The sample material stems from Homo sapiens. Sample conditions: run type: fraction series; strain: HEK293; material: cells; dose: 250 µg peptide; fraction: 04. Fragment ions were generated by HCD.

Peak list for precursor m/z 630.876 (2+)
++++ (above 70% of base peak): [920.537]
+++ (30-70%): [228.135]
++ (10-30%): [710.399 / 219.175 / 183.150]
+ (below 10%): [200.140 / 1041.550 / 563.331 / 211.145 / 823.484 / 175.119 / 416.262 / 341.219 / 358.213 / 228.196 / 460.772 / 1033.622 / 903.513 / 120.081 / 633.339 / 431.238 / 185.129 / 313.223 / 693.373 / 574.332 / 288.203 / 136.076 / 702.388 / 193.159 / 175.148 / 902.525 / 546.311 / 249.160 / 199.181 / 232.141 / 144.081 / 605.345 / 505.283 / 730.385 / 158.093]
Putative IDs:
* (carb)-ALLPIFFGALR (confident)
Mods: carbamylation on the N-terminus | Calculated mass: 1259.7390 Da | Explained intensity: 84% | Cleavages seen: 8 of 10 | Protein match: Signal peptide peptidase (HM13, Q8TCT9) | Position in protein: 43-53 | Taxon: Homo sapiens
Peak identities: 120.081 imm(F); 158.093 y1-NH3; 175.119 y1; 183.150 int(LP-CO); 185.129 int(AL); 200.140 a2; 211.145 int(LP); 228.135 b2; 288.203 y2; 313.223 a3; 341.219 b3; 358.213 int(PIF); 416.262 y4; 460.772 y8++; 505.283 int(PIFF); 563.331 y5; 633.339 int(PIFFGA); 693.373 y6-NH3; 710.399 y6; 823.484 y7; 903.513 y8-NH3; 920.537 y8; 1033.622 y9